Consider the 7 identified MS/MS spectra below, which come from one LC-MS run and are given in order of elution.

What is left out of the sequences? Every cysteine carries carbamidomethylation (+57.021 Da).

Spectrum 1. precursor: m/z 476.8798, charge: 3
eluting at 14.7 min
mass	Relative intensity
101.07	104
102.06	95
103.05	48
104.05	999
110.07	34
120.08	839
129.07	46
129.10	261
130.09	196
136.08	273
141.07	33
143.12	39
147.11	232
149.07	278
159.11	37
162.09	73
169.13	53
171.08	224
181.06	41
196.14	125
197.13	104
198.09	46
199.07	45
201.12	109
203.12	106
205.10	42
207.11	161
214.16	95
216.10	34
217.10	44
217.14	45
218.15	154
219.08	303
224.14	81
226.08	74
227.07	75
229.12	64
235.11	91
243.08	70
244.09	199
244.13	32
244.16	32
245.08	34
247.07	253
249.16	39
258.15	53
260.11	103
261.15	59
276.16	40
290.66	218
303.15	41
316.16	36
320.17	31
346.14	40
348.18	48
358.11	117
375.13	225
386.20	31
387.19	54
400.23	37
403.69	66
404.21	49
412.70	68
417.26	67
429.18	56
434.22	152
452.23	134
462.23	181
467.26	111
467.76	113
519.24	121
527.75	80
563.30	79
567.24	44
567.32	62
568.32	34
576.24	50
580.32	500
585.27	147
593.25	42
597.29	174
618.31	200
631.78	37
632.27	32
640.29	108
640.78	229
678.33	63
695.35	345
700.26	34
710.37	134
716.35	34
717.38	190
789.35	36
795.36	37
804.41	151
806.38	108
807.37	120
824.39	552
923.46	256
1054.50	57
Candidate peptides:
1) MQDMVEDYRNK 99%
Error: +0.2 ppm
Cleavages seen: 9 of 10
Species: Homo sapiens
Residues the ladder does not order: M1-Q2
Peak identities: 147.11 y1, 261.15 y2, 417.26 y3, 580.32 y4, 290.66 y4(2+), 695.35 y5, 348.18 y5(2+), 824.39 y6, 412.70 y6(2+), 923.46 y7, 462.23 y7(2+), 1054.50 y8, 527.75 y8(2+), 585.27 y9(2+), 260.11 b2, 375.13 b3, 129.10 y1-H2O, 130.09 y1-NH3, 244.13 y2-NH3, 400.23 y3-NH3, 563.30 y4-NH3, 678.33 y5-NH3, 806.38 y6-H2O, 807.37 y6-NH3, 403.69 y6-H2O(2+), 519.24 y8-NH3(2+), 640.29 y10-H2O(2+), 640.78 y10-NH3(2+), 243.08 b2-NH3, 358.11 b3-NH3, 201.12 VE-CO internal, 216.10 QD-CO internal, 219.08 DM-CO internal, 227.07 ED-H2O internal, 229.12 VE internal, 244.09 QD internal, 245.08 ED internal, 247.07 DM internal, 320.17 YR internal, 346.14 DMV internal, 101.07 imm(Q), 102.06 imm(E), 104.05 imm(M), 136.08 imm(Y)

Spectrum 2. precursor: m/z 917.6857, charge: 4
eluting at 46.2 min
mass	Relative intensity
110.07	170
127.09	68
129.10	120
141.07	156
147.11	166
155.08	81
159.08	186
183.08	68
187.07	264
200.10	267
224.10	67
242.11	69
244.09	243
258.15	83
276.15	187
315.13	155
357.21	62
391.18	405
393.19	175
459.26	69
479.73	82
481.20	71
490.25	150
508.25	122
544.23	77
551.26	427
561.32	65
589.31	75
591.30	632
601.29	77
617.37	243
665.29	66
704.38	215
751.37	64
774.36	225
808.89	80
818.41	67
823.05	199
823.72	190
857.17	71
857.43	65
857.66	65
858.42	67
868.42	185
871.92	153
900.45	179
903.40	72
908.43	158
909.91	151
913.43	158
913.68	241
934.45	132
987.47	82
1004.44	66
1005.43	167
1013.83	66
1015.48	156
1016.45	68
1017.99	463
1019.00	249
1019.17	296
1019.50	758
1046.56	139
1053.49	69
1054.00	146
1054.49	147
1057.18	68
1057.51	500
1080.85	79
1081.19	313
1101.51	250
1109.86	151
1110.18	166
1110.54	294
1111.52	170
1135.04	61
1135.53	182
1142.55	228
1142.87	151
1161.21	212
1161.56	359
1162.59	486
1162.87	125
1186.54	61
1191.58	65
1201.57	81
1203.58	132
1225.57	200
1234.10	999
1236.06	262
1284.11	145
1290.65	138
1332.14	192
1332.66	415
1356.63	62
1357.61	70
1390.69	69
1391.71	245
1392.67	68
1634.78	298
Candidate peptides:
1) GEGPSANPSAHPVPTYAPARQPEPSAPTEGEEASGPK 90%
Error: -1.3 ppm
Cleavages seen: 17 of 36
Species: Homo sapiens
Residues the ladder does not order: G1-E2, P8-H11, P12-V13, P14-T15, Y16-A17, P18-E23, P24-A26, G30-E32, A33-P36
Peak identities: 147.11 y1, 459.26 y5, 774.36 y8, 903.40 y9, 1004.44 y10, 1101.51 y11, 551.26 y11(2+), 1356.63 y14, 1017.99 y20(2+), 1135.04 y22(2+), 1234.10 y24(2+), 823.05 y24(3+), 1332.14 y26(2+), 1019.17 y30(3+), 1057.18 y31(3+), 1080.85 y32(3+), 1109.86 y33(3+), 1161.21 y35(3+), 187.07 b2, 244.09 b3, 1005.43 b11, 1201.57 b13, 601.29 b13(2+), 1284.11 b26(2+), 1332.66 b27(2+), 129.10 y1-H2O, 1225.57 y24-NH3(2+), 481.20 b6-H2O, 159.08 a2, 913.43 prec-NH3(4+), 224.10 GPS-H2O internal, 242.11 GPS internal, 393.19 PSAH internal, 589.31 PSAHPV internal, 110.07 imm(H), 913.68 prec-NH3(4+) M+1

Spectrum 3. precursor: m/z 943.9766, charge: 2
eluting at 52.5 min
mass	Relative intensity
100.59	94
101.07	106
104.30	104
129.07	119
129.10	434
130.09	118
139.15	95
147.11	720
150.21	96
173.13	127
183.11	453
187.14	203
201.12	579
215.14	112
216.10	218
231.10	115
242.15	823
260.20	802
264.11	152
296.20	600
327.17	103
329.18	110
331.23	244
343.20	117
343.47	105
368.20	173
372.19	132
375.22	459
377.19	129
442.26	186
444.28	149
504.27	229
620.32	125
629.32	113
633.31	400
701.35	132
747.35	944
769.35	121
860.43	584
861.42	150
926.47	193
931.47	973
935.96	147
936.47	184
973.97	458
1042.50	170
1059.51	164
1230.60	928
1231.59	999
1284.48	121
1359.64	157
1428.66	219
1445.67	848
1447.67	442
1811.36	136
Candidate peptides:
1) VTLQSQGNQALNEEDIK 99%
Error: +0.3 ppm
Cleavages seen: 11 of 16
Species: Homo sapiens
Residues the ladder does not order: V1-T2, L3-Q4, S5-Q6, G7-Q9
Peak identities: 147.11 y1, 260.20 y2, 375.22 y3, 504.27 y4, 633.31 y5, 747.35 y6, 860.43 y7, 931.47 y8, 1230.60 y11, 1445.67 y13, 201.12 b2, 442.26 b4, 129.10 y1-H2O, 130.09 y1-NH3, 1042.50 y9-NH3, 1428.66 y13-NH3, 183.11 b2-H2O, 296.20 b3-H2O, 173.13 a2, 187.14 TL-CO internal, 215.14 TL internal, 216.10 QS internal, 242.15 LQ internal, 329.18 LQS internal, 343.20 TLQ internal, 101.07 imm(Q), 1231.59 y11 M+1

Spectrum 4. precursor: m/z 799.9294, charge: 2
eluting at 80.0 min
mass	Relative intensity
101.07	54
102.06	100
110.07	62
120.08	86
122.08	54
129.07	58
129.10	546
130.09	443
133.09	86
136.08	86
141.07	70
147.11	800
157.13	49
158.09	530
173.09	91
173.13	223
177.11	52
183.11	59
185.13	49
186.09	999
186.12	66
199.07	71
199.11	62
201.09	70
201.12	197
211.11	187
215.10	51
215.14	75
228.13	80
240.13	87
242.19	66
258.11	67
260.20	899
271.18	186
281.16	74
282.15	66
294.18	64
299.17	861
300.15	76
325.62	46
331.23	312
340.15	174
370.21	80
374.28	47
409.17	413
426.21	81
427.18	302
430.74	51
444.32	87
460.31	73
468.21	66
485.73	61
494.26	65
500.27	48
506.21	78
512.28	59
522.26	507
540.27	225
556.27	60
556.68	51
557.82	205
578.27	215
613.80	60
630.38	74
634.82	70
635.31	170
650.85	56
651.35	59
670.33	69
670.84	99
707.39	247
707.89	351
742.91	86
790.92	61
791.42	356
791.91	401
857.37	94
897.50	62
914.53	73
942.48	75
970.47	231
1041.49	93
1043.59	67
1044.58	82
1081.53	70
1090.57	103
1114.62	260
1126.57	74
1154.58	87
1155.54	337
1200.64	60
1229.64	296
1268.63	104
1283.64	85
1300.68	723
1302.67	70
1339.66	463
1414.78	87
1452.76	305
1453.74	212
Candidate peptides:
1) NAIADAEQRGELALK 99%
Error: +1.2 ppm
Cleavages seen: 12 of 14
Species: Homo sapiens
Residues the ladder does not order: Q8-R9, G10-E11
Peak identities: 147.11 y1, 260.20 y2, 331.23 y3, 444.32 y4, 630.38 y6, 914.53 y8, 1043.59 y9, 1114.62 y10, 557.82 y10(2+), 1229.64 y11, 1300.68 y12, 650.85 y12(2+), 707.39 y13(2+), 742.91 y14(2+), 186.09 b2, 299.17 b3, 370.21 b4, 556.27 b6, 1155.54 b11, 578.27 b11(2+), 1268.63 b12, 634.82 b12(2+), 1339.66 b13, 670.33 b13(2+), 129.10 y1-H2O, 130.09 y1-NH3, 242.19 y2-H2O, 281.16 b3-H2O, 282.15 b3-NH3, 468.21 b5-NH3, 158.09 a2, 271.18 a3, 790.92 prec-H2O(2+), 791.42 prec-NH3(2+), 157.13 AI-CO internal, 173.09 AE-CO internal, 185.13 AI internal, 201.09 AE internal, 258.11 EQ internal, 101.07 imm(Q), 102.06 imm(E), 651.35 y12(2+) M+1, 670.84 b13(2+) M+1, 707.89 y13(2+) M+1

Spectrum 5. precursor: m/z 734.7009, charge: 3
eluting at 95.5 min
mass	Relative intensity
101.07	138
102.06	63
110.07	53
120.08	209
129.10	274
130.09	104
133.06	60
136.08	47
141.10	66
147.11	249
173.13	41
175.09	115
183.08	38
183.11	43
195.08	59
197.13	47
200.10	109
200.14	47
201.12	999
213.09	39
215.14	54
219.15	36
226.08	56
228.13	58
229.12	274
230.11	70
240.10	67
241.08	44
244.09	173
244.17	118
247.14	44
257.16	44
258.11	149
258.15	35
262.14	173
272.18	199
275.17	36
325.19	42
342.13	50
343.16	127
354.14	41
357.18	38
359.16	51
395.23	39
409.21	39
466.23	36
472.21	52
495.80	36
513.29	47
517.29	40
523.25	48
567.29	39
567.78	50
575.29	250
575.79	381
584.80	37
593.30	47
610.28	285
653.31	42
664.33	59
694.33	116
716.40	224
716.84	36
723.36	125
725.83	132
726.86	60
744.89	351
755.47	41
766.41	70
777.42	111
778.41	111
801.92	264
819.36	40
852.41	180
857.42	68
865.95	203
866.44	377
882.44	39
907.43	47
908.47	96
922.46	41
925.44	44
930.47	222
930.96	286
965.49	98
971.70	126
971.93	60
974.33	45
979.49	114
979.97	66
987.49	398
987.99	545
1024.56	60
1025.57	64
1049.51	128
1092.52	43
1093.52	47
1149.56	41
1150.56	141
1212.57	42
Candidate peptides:
1) DLNEQNPRAQALEISGGFDK 99%
Error: +4.4 ppm
Cleavages seen: 14 of 19
Species: Homo sapiens
Residues the ladder does not order: D1-L2, P7-A11
Peak identities: 147.11 y1, 262.14 y2, 409.21 y3, 466.23 y4, 523.25 y5, 610.28 y6, 723.36 y7, 852.41 y8, 965.49 y9, 744.89 y14(2+), 801.92 y15(2+), 865.95 y16(2+), 930.47 y17(2+), 987.49 y18(2+), 229.12 b2, 343.16 b3, 472.21 b4, 129.10 y1-H2O, 130.09 y1-NH3, 857.42 y16-NH3(2+), 201.12 a2, 258.15 ISG internal, 357.18 LNE internal, 101.07 imm(Q), 102.06 imm(E), 120.08 imm(F), 866.44 y16(2+) M+1, 930.96 y17(2+) M+1, 987.99 y18(2+) M+1

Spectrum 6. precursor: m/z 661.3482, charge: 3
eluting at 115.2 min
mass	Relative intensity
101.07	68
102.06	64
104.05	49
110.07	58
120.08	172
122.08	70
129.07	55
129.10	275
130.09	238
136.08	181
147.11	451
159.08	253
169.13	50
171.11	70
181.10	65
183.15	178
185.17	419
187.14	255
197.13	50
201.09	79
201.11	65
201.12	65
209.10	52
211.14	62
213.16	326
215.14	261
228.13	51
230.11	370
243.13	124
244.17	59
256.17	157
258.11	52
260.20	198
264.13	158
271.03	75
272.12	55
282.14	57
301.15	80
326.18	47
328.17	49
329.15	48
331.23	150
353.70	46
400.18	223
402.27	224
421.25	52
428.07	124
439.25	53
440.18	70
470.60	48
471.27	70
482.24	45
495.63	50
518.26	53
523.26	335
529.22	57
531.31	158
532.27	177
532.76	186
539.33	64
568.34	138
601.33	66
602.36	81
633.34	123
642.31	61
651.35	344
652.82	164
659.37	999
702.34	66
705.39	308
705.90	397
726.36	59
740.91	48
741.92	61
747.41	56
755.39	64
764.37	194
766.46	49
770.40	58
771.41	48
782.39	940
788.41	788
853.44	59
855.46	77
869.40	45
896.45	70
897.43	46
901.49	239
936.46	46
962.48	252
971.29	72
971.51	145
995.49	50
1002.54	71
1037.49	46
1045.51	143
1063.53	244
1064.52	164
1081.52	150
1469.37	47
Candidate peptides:
1) VLAHTEMPTTLEGAEAAIK 99%
Error: +1.9 ppm
Cleavages seen: 14 of 18
Species: Homo sapiens
Residues the ladder does not order: V1-L2, A3-H4, T5-E6, P8-T9
Peak identities: 147.11 y1, 260.20 y2, 331.23 y3, 402.27 y4, 531.31 y5, 602.36 y6, 659.37 y7, 788.41 y8, 901.49 y9, 1002.54 y10, 213.16 b2, 421.25 b4, 651.35 b6, 326.18 b6(2+), 782.39 b7, 1081.52 b10, 726.36 b14(2+), 129.10 y1-H2O, 130.09 y1-NH3, 770.40 y8-H2O, 633.34 b6-H2O, 764.37 b7-H2O, 962.48 b9-H2O, 1063.53 b10-H2O, 532.27 b10-H2O(2+), 185.17 a2, 101.07 GA-CO internal, 129.07 GA internal, 187.14 TL-CO internal, 197.13 TL-H2O internal, 201.09 AE internal, 209.10 AH internal, 215.14 TL internal, 243.13 LE internal, 256.17 AAI internal, 258.11 EGA internal, 272.12 AEA internal, 329.15 GAEA internal, 102.06 imm(E), 104.05 imm(M), 110.07 imm(H), 532.76 b10-H2O(2+) M+1

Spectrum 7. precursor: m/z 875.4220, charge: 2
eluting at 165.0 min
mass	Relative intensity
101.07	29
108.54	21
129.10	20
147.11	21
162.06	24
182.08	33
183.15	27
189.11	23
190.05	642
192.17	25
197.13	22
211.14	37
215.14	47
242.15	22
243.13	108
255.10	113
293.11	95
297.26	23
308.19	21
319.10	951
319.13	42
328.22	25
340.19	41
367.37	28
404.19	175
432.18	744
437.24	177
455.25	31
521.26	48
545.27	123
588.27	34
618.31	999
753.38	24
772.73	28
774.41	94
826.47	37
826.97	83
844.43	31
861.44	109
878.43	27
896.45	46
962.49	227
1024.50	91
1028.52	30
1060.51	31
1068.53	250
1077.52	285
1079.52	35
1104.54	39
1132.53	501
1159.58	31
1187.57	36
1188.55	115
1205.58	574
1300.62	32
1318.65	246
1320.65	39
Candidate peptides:
1) [Acetyl]-M[Oxidation]ELIQDTSRPPLEY 99%
Error: +0.2 ppm
Cleavages seen: 11 of 13
Residues the ladder does not order: P11-E13
Peak identities: 182.08 y1, 521.26 y4, 618.31 y5, 774.41 y6, 861.44 y7, 962.49 y8, 1077.52 y9, 1205.58 y10, 1318.65 y11, 190.05 b1, 319.10 b2, 432.18 b3, 545.27 b4, 1132.53 b9, 293.11 y2-H2O, 1187.57 y10-H2O, 1188.55 y10-NH3, 255.10 b2-CH4SO, 1068.53 b9-CH4SO, 162.06 a1, 404.19 a3, 1104.54 a9, 183.15 PL-CO internal, 211.14 PL internal, 215.14 EL-CO internal, 242.15 IQ internal, 243.13 EL internal, 308.19 PPL internal, 340.19 PLE internal, 437.24 PPLE internal, 101.07 imm(Q)

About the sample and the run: The origin of the sample is Homo sapiens. Experimental condition: method: Q Exactive, LC-MS/MS. Fragmentation used: HCD.